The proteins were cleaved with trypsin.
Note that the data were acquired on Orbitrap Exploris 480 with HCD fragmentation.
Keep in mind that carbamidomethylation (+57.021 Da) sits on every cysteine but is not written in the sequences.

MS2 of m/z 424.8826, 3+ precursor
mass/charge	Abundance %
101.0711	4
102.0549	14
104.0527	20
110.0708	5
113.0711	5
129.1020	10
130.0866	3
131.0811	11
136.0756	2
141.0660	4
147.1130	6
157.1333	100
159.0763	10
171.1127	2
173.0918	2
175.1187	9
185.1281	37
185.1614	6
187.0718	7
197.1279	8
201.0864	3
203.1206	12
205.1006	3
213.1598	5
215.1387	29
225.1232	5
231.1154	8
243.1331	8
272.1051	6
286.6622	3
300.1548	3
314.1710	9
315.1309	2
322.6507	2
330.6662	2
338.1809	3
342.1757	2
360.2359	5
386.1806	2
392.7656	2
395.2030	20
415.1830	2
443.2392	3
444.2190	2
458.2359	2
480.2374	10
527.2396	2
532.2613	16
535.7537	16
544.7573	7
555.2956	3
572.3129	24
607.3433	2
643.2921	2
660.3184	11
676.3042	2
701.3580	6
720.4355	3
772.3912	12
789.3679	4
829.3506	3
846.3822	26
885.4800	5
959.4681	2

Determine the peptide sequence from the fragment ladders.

A neutral mass of 1271.626 Da follows from the precursor at m/z 424.8826 with charge 3+.

y ladder from the C-terminus, baseline water + proton = 19.018:
y1 175.1187: +156.1009 = R
y2 338.1809: +163.0622 = Y
y3 395.2030: +57.0221 = G
y4 532.2613: +137.0583 = H
y5 660.3184: +128.0571 = Q
y6 789.3679: +129.0495 = E
y7 846.3822: +57.0143 = G
y8 959.4681: +113.0859 = L/I
Taking the last y ion from MH+ leaves 313.17 = an unassigned stretch

b ions, from the N-terminus, starting at a proton (1.007):
b2 185.1281: +184.1208 = possibly A + L/I
b3 314.1710: +129.0429 = E

Putting the steps together: {184.1208}ELGEQHGYR. This is not a full sequence. Each L may be isoleucine.

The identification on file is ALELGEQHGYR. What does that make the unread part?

184.1208: AL, 184.121 by calculation
Calculated mass 1271.626 Da; observed 1271.626 Da.

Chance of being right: 99%
Fragment matches: {"101.0711": "immonium Q", "102.0549": "immonium E", "110.0708": "immonium H", "136.0756": "immonium Y", "157.1333": "a2", "171.1127": "int. LG", "175.1187": "y1", "185.1281": "b2", "187.0718": "int. GE", "215.1387": "int. LE-CO", "225.1232": "int. LE-H2O", "243.1331": "int. LE", "300.1548": "int. ELG", "314.1710": "b3", "315.1309": "int. GEQ", "330.6662": "y5++", "338.1809": "y2", "386.1806": "y6-H2O++", "395.2030": "y3", "415.1830": "y7-NH3++", "480.2374": "y8++", "532.2613": "y4", "535.7537": "y9-H2O++", "544.7573": "y9++", "643.2921": "y5-NH3", "660.3184": "y5", "789.3679": "y6", "829.3506": "y7-NH3", "846.3822": "y7", "959.4681": "y8"}
Likely co-fragmented peptide: GTMVLAEPDGRK, charge 3, m/z 425.22; its peaks: y1 147.1130, b2 159.0763, y3 360.2359, y5 572.3129, y6 701.3580, y7 772.3912, y8 885.4800